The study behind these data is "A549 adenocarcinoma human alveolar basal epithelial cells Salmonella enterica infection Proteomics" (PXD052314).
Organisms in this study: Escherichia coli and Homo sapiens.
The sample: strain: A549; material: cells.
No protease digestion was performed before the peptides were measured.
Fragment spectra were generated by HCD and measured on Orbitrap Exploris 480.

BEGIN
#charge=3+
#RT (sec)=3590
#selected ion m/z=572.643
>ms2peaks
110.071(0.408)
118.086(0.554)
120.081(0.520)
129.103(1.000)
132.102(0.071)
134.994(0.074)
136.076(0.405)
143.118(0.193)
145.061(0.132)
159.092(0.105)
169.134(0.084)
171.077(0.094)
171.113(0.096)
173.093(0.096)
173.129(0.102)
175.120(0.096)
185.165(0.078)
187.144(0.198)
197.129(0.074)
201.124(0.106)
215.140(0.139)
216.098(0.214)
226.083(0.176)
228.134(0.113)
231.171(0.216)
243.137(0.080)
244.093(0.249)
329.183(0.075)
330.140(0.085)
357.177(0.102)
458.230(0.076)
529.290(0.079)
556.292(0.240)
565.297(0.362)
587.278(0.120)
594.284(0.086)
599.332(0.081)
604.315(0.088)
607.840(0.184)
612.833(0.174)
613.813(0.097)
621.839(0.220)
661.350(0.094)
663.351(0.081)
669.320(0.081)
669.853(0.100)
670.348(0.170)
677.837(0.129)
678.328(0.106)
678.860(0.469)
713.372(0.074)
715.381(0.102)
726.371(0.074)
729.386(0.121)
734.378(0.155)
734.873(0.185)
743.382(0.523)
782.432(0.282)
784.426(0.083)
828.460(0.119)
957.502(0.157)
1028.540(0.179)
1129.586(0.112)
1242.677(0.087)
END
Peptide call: SGANKEKLEATINELV
Estimated confidence: very strong
PTMs: none | Chemical formula: C73H126N20O27 | Theoretical neutral mass: 1714.9101 Da | Matched intensity: 53% | Backbone bonds with an ion: 13 of 15 | Protein's organism: Homo sapiens | Observed mass: 1714.907 Da | Order not fixed by the main ion series: S1-G2, K5-E6
Labelled peaks:
y1 118.086
b2 145.061
int. AT 173.093
int. TI-CO 187.144
int. TI-H2O 197.129
int. TI 215.140
b3 216.098
int. NE-H2O 226.083
int. IN 228.134
y2 231.171
int. LE 243.137
int. NE 244.093
int. TIN 329.183
b4 330.140
int. INE 357.177
b11-H2O 2+ 556.292
b11 2+ 565.297
b6 587.278
b12-H2O 2+ 612.833
b12 2+ 621.839
b13-H2O 2+ 669.853
b13-NH3 2+ 670.348
b13 2+ 678.860
b7 715.381
b14-H2O 2+ 734.378
b14-NH3 2+ 734.873
b14 2+ 743.382
b8 828.460
b9 957.502
b10 1028.540
b11 1129.586
b12 1242.677